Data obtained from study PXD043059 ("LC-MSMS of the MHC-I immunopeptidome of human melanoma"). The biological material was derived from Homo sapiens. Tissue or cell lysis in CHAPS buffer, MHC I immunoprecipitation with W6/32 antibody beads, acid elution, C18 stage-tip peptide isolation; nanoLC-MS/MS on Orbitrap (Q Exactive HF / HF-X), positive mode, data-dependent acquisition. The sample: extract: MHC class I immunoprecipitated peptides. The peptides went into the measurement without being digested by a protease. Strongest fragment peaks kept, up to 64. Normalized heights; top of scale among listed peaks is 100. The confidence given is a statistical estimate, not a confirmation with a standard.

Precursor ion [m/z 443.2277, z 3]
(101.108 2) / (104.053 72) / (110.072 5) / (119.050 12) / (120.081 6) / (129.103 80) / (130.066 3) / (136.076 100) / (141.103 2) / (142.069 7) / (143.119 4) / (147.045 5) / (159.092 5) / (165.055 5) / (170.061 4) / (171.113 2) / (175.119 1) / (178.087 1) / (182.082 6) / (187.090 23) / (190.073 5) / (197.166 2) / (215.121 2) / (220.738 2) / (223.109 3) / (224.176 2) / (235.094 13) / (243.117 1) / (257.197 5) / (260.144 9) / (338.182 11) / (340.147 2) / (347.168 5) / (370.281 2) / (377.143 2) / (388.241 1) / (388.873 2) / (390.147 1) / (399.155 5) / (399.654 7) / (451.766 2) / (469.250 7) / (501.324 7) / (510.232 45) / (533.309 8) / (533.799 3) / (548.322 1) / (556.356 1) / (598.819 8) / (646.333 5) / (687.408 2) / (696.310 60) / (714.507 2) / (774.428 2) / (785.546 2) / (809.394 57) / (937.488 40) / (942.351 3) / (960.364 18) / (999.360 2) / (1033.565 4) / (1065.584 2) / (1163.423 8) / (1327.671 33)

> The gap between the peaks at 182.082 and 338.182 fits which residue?
The step is 156.100; arginine (R) has residue mass 156.101 and matches it.

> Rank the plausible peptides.
#1 MMKKLWGDRY, almost certain, 99%

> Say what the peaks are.
imm K at 101.108, imm M at 104.053, imm Y at 136.076, imm W at 159.092, y1 at 182.082, b3-H2O^2 at 187.090, a2 at 235.094, int. KK at 257.197, b4^2 at 260.144, y2 at 338.182, y5-NH3^2 at 340.147, int. KKL at 370.281, int. MKK at 388.241, y7^2 at 469.250, int. MKKL at 501.324, y4 at 510.232, y9^2 at 598.819, y5 at 696.310, y6 at 809.394, y7 at 937.488, y8 at 1065.584, parent at 1327.671